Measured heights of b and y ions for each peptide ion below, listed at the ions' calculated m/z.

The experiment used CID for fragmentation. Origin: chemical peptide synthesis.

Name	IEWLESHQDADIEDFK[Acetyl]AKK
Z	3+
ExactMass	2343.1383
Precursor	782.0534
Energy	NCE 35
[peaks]
243.134, 6.00 b2; 275.208, 1.00 y2; 332.213, 7.00 y5++; 389.727, 4.00 y6++; 429.213, 14.00 b3
454.248, 3.00 y7++; 510.790, 10.00 y8++; 516.350, 6.00 y4; 542.297, 6.00 b4; 568.303, 2.00 y9++
569.762, 2.00 b9++; 603.822, 12.00 y10++; 605.280, 2.00 b10++; 661.335, 4.00 y11++; 662.794, 7.00 b11++
663.419, 15.00 y5; 671.340, 4.00 b5; 719.336, 4.00 b12++; 725.365, 11.00 y12++; 758.372, 2.00 b6
793.894, 11.00 y13++; 837.410, 37.01 y14++; 841.371, 4.00 b14++; 895.431, 3.00 b7; 901.931, 54.98 y15++
907.488, 20.00 y7; 914.905, 2.00 b15++; 958.473, 46.00 y16++; 1020.572, 5.00 y8; 1023.489, 3.00 b8
1035.476, 2.00 b17++; 1051.513, 100.00 y17++; 1099.524, 2.00 b18++; 1116.034, 13.00 y18++; 1135.599, 4.00 y9
1138.516, 5.00 b9; 1206.636, 3.00 y10; 1209.553, 3.00 b10; 1321.663, 5.00 y11; 1324.580, 12.00 b11
1437.664, 1.00 b12; 1681.734, 2.00 b14

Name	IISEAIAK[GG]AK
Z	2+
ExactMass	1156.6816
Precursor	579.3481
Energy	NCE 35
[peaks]
218.150, 7.00 y2; 227.175, 18.01 b2; 314.207, 7.00 b3; 358.227, 1.00 y6++; 422.748, 1.00 y7++
443.250, 3.00 b4; 460.288, 31.01 y3; 466.264, 28.00 y8++; 514.287, 21.00 b5; 522.806, 14.00 y9++
531.325, 50.98 y4; 627.371, 11.00 b6; 644.409, 36.01 y5; 698.408, 9.00 b7; 715.446, 27.00 y6
844.489, 11.00 y7; 931.521, 100.00 y8; 940.546, 10.00 b8; 1011.583, 11.00 b9; 1044.605, 2.00 y9

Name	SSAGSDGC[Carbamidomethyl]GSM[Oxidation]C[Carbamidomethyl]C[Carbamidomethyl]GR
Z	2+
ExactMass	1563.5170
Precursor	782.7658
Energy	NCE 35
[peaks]
232.140, 2.00 y2; 303.130, 2.00 b4; 392.171, 9.00 y3; 502.164, 4.00 y8++; 505.189, 17.00 b6
552.202, 40.99 y4; 562.210, 1.00 b7; 588.188, 4.00 y10++; 631.704, 20.00 y11++; 660.215, 81.98 y12++
695.734, 79.98 y13++; 699.237, 30.00 y5; 722.241, 28.00 b8; 739.250, 25.00 y14++; 786.269, 2.00 y6
843.291, 77.00 y7; 866.294, 2.00 b10; 1003.321, 21.00 y8; 1013.330, 2.00 b11; 1060.343, 100.00 y9
1173.361, 4.00 b12; 1175.370, 45.00 y10; 1262.402, 9.00 y11; 1319.423, 7.00 y12; 1333.391, 7.00 b13
1390.460, 4.00 y13